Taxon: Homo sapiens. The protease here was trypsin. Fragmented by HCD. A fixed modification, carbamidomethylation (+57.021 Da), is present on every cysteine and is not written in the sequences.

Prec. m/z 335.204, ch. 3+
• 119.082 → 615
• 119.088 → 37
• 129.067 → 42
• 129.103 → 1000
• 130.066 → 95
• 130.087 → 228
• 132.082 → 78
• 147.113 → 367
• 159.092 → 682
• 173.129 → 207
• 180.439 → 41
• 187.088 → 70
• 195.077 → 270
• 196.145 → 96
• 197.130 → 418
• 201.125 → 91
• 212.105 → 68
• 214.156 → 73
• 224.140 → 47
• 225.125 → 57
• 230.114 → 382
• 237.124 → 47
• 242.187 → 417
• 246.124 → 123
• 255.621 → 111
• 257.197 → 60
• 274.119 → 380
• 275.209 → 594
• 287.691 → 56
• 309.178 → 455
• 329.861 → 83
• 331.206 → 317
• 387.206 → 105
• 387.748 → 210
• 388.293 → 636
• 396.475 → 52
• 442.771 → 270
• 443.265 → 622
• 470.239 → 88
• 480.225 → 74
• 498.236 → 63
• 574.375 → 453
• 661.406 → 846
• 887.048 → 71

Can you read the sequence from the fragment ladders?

Since the precursor at m/z 335.204 has charge 3+, its neutral mass is 1002.590 Da.

For the y series, read from the C-terminus and start from water plus a proton (19.018):
y1 147.113: +128.095 = K
y2 275.209: +128.096 = K
y3 388.293: +113.084 = L/I
y4 574.375: +186.082 = W
y5 661.406: +87.031 = S
From the end of the y ladder to the whole peptide (MH+): 342.19 = a gap, perhaps R + W

So far the sequence reads {342.19}SWLKK, with masses in place of the unread parts. Read L as L or I.

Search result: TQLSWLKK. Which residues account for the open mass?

Gap 342.19 -> TQL (342.190)
Whole peptide: calculated 1002.586 Da, measured 1002.590.

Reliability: firm
Annotated peaks:
129.10: y1-H2O+
130.09: y1-NH3+
147.11: y1+
159.09: imm(W)
173.13: int(LS-CO)
201.13: int(LS)
212.11: b2-H2O+
230.11: b2+
242.19: int(LK)
246.12: int(SW-CO)
257.20: y2-H2O+
274.12: int(SW)
275.21: y2+
287.69: y4++
331.21: y5++
387.21: int(LSW)
387.75: y6++
388.29: y3+
442.77: y7-H2O++
443.27: y7-NH3++
574.38: y4+
661.41: y5+